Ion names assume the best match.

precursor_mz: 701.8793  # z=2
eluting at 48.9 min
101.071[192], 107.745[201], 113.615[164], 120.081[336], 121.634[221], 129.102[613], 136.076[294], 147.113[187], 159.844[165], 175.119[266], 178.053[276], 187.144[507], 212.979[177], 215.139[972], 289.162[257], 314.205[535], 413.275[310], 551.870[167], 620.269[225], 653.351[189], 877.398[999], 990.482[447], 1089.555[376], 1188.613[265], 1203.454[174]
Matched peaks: y1 (175.119), y2 (289.162), y5 (620.269), y8 (877.398), y9 (990.482), y10 (1089.555), y11 (1188.613), b2 (215.139), b3 (314.205), b4 (413.275), a2 (187.144)
Best match: TIVVIGTVTDDNR (high, 99%)
Theoretical neutral mass: 1401.7464 Da | Error: -1.6 ppm | Explained intensity: 61% | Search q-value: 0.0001 | Neutral mass: 1401.744 Da | Order taken from the database: T1-I2, G6-V8, T9-D11

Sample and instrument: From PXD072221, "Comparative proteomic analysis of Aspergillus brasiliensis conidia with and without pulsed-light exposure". Sample organism: Aspergillus brasiliensis CBS 101740. Experimental condition: strain: CBS 101740; material: conidia; treatment: pulsed light; dose: 1.24 J/cm2. Protein cleavage by trypsin. Spectra were acquired on Q Exactive HF.